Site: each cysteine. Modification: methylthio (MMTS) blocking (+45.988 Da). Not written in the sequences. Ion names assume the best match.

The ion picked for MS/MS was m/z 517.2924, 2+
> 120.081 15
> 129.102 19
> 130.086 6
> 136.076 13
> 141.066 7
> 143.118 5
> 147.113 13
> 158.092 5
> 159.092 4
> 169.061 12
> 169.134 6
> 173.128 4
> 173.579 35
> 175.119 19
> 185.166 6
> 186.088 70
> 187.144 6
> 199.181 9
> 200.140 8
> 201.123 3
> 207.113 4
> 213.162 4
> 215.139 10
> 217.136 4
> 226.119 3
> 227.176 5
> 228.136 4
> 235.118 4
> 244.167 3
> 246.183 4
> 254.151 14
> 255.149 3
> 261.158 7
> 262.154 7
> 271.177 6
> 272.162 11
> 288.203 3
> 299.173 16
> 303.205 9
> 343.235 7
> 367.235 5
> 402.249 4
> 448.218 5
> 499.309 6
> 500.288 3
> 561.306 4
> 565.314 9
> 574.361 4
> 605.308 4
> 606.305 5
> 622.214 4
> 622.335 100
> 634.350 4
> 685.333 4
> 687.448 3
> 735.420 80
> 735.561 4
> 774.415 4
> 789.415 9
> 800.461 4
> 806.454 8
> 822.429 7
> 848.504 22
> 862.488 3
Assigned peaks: 136.076 Y immonium | 158.092 a2 | 169.061 b2-NH3 | 175.119 y1 | 186.088 b2 | 199.181 internal IL-CO | 200.140 internal NI-CO | 227.176 internal IL | 228.136 internal NI | 271.177 a3 | 288.203 y2 | 299.173 b3 | 402.249 y3 | 448.218 internal LGYN | 565.314 y4 | 605.308 y5-NH3 | 622.335 y5 | 735.420 y6 | 848.504 y7
Peptide candidates:
  ANILGYNLR - 0.99
PTMs: none
Chemical formula: C46H76N14O13
Calculated monoisotopic mass: 1032.5716 Da
Mass error: -1.3 ppm
Explained intensity: 56%
Backbone bonds with an ion: 7 of 8
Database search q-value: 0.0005
Measured neutral mass: 1032.570 Da
Order not shown by the fragments: A1-N2

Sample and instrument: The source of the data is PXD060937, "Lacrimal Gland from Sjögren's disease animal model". The sample originates from Mus musculus. Experimental condition: material: lacrimal gland; strain: BALB/c; health: healthy control; time: 38 weeks of age; extract: urea lysate, S-Trap tryptic digest. Enzyme: trypsin. MS2 spectra: HCD, acquired on Orbitrap Fusion ETD.